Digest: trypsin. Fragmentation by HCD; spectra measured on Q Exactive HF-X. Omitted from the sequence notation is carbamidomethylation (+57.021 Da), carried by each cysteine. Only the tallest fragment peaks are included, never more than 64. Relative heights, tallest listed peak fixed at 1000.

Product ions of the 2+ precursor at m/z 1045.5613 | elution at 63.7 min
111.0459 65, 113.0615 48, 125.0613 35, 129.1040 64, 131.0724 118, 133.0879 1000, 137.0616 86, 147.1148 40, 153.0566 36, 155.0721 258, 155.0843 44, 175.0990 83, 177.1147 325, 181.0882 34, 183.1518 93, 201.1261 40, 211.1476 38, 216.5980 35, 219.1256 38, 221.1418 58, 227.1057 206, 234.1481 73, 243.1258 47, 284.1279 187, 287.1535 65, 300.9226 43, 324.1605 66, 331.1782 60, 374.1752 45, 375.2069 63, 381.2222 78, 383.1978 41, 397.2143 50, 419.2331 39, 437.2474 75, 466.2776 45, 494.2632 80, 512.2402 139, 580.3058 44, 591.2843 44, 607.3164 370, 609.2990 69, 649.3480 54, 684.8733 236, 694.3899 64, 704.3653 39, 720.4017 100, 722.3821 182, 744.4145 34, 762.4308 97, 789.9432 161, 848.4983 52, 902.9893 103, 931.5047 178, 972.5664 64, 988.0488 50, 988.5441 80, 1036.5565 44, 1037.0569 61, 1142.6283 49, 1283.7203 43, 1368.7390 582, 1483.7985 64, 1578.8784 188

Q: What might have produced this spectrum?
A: DLGPEPIPEFFKLPEFSK, probability 0.99

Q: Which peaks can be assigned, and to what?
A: 147.11 [y1+], 234.15 [y2+], 381.22 [y3+], 607.32 [y5+], 720.40 [y6+], 848.50 [y7+], 1368.74 [y11+], 684.87 [y11++], 1578.88 [y13+], 789.94 [y13++], 902.99 [y15++], 931.50 [y16++], 988.05 [y17++], 383.20 [b4+], 512.24 [b5+], 609.30 [b6+], 722.38 [b7+], 1483.80 [b13+], 129.10 [y1-H2O+], 591.28 [b6-H2O+], 704.37 [b7-H2O+], 201.13 [a2+], 694.39 [a7+], 1036.56 [precursor-H2O++], 155.08 [internal-GP], 183.15 [internal-PI-CO], 211.15 [internal-PI], 227.11 [internal-PE], 284.13 [internal-GPE], 324.16 [internal-PEP], 374.18 [internal-PEF], 397.21 [internal-LGPE], 437.25 [internal-PEPI], 649.35 [internal-PEFFK], 762.43 [internal-PEFFKL], 988.54 [y17++ M+1], 1037.06 [precursor-H2O++ M+1]

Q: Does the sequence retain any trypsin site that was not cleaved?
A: 1, on the C-terminal side of K12.

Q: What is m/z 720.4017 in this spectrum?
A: m/z 720.4017 is due to y6+, that is, the last 6 residues (LPEFSK), charge 1+.

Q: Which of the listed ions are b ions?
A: b4, b5, b6, b7 and b13.